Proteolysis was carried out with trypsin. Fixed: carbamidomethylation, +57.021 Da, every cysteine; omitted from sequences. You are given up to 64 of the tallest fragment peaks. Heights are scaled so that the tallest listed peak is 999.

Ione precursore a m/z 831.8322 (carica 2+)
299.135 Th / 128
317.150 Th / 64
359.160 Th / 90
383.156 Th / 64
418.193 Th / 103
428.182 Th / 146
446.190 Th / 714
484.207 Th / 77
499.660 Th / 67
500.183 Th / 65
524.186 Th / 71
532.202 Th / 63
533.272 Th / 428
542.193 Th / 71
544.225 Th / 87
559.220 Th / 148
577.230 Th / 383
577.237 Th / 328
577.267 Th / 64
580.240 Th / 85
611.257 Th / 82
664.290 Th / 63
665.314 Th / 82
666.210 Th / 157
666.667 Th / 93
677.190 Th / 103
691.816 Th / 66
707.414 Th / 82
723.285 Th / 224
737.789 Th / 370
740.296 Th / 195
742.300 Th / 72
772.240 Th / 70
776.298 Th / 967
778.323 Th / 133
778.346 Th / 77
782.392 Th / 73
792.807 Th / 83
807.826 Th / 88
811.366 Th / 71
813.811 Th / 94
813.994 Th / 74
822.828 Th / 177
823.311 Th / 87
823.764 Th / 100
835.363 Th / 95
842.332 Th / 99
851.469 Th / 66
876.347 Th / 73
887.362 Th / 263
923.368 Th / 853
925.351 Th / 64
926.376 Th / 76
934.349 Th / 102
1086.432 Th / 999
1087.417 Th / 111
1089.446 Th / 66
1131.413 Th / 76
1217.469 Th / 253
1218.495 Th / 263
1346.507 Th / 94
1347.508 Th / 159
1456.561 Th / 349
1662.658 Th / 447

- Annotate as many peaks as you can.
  {"533.272": "y5", "776.298": "y6", "923.368": "y7", "1086.432": "y8", "1217.469": "y9", "1346.507": "y10", "737.789": "y11++", "317.150": "b3", "446.190": "b4", "577.230": "b5", "740.296": "b6", "887.362": "b7", "1456.561": "y11-H2O", "299.135": "b3-H2O", "428.182": "b4-H2O", "559.220": "b5-H2O", "418.193": "a4", "822.828": "precursor-H2O++", "823.311": "precursor-NH3++", "1662.658": "precursor", "359.160": "int TQE"}

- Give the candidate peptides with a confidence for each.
  STQEMYFY(ph)DGVSR (99%)

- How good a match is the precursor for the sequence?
  The deviation from the calculated m/z of 831.8289 is +3.9 ppm.